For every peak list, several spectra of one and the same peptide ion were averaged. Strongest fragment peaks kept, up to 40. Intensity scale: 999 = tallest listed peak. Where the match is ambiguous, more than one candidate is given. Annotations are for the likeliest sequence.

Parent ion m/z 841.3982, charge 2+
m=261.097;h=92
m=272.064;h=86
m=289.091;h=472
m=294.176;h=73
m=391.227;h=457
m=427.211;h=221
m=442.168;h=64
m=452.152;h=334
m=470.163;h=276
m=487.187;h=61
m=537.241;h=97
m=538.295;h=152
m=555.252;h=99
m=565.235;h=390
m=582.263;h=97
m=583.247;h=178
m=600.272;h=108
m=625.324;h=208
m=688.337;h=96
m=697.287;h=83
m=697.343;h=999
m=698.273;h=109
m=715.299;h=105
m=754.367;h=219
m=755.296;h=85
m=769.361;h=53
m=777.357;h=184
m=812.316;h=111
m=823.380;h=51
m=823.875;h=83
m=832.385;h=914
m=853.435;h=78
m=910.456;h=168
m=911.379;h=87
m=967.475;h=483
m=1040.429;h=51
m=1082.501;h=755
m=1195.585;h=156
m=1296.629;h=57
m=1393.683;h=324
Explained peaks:
mz,ion
261.097,a_2
272.064,b_2-NH3
289.091,b_2
294.176,y_2
391.227,y_3
427.211,internal PTID
470.163,b_4-NH3
487.187,b_4
538.295,y_4
582.263,b_5-H2O
583.247,b_5-NH3
600.272,b_5
625.324,y_5
688.337,y_13-H2O++
697.287,b_6-H2O
697.343,y_13++
698.273,b_6-NH3
715.299,b_6
754.367,y_6
755.296,b_7-NH3
777.357,y_14++
812.316,b_8-NH3
832.385,precursor-H2O++
853.435,y_7
910.456,y_8
911.379,b_9-NH3
967.475,y_9
1040.429,b_10-NH3
1082.501,y_10
1195.585,y_11
1296.629,y_12
1393.683,y_13
Likeliest peptide: QC[Carbamidomethyl]PTIDGGVESFPFK (99%)
Modified residues: carbamidomethylation on C2 | Order not shown by the fragments: F14-K15

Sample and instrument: Organism of origin: Zea mays. Frag. method: CID.